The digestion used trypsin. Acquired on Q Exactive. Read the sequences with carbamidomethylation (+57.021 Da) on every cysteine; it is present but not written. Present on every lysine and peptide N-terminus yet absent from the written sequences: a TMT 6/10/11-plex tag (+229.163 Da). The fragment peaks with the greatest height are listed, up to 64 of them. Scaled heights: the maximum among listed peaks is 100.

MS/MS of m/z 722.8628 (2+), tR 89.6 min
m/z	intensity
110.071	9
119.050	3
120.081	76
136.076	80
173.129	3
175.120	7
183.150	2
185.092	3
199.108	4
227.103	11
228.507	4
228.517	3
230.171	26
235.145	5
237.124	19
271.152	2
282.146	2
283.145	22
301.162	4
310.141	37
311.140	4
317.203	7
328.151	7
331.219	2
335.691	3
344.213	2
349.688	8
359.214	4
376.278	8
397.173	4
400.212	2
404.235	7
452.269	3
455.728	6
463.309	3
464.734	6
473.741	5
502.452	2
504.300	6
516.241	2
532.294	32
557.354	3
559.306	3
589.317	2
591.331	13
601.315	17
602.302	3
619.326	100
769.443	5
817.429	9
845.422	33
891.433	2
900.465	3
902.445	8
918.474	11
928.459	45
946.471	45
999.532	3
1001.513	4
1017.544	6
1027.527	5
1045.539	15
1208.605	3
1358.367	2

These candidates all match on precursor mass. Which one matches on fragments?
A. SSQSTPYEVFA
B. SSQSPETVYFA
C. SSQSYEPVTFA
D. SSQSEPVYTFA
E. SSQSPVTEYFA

B, namely SSQSPETVYFA. Matching the b and y ions to the spectrum gives 7 for A, 9 for B, 6 for C, 7 for D and 7 for E.

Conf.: 99%
Assignments: {"imm F": 120.08, "imm Y": 136.08, "internal SP": 185.09, "internal PE-CO": 199.11, "internal PE": 227.10, "intact tag": 230.17, "y2": 237.12, "internal YF-CO": 283.15, "internal PET-H2O": 310.14, "internal YF": 311.14, "b1": 317.20, "internal PET": 328.15, "b2": 404.24, "a3": 504.30, "b3": 532.29, "a4": 591.33, "b4-H2O": 601.32, "b4-NH3": 602.30, "b4": 619.33, "a6": 817.43, "b6": 845.42, "a7": 918.47, "b7-H2O": 928.46, "b7": 946.47, "a8": 1017.54, "b8-H2O": 1027.53, "b8": 1045.54, "b9": 1208.61}